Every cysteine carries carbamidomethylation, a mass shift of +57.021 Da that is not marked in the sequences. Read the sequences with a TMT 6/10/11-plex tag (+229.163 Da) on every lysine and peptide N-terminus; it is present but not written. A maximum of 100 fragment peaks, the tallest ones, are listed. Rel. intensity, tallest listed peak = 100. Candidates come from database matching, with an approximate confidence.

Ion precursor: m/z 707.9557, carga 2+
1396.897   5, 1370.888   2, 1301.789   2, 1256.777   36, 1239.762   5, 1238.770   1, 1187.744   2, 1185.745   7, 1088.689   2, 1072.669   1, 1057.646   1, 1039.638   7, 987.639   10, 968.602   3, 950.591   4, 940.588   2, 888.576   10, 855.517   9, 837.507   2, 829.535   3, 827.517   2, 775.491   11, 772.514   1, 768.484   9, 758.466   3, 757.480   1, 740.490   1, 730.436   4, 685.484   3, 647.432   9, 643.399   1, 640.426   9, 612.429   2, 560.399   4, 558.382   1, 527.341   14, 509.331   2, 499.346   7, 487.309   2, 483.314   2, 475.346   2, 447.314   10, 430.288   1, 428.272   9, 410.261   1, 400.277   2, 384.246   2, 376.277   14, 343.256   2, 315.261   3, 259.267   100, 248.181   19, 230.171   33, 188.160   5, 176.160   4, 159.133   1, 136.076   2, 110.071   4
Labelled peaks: 376.277 -> y1 | 447.314 -> y2 | 560.399 -> y3 | 647.432 -> y4 | 775.491 -> y5 | 888.576 -> y6 | 987.639 -> y7 | 1088.689 -> y8 | 428.272 -> b2 | 527.341 -> b3 | 640.426 -> b4 | 768.484 -> b5 | 855.517 -> b6 | 968.602 -> b7 | 1039.638 -> b8 | 430.288 -> y2-17 | 757.480 -> y5-18 | 758.466 -> y5-17 | 410.261 -> b2-18 | 509.331 -> b3-18 | 837.507 -> b6-18 | 950.591 -> b7-18 | 400.277 -> a2 | 499.346 -> a3 | 612.429 -> a4 | 740.490 -> a5 | 827.517 -> a6 | 230.171 -> tag ion
Peptide call: PTVIQSIAK 99%
Elemental formula: C59[13C]8H117N13[15N]2O17 | Monoisotopic mass: 1413.8961 Da | Error: +0.5 ppm | Cleavages seen: 8 of 8 | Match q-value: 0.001 | Source protein: Uridylate kinase (pyrH, O31749) | Protein's organism: Bacillus subtilis | Specificity: one end was not made by the enzyme

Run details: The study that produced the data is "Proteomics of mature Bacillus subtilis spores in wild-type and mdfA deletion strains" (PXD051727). The sample was obtained from Bacillus subtilis PY79. The sample: strain: PY79; material: mature spores; extract: high pH reversed-phase peptide fraction; fraction: 7. Digestion of the proteins employed trypsin. Analysis was carried out on Orbitrap Fusion.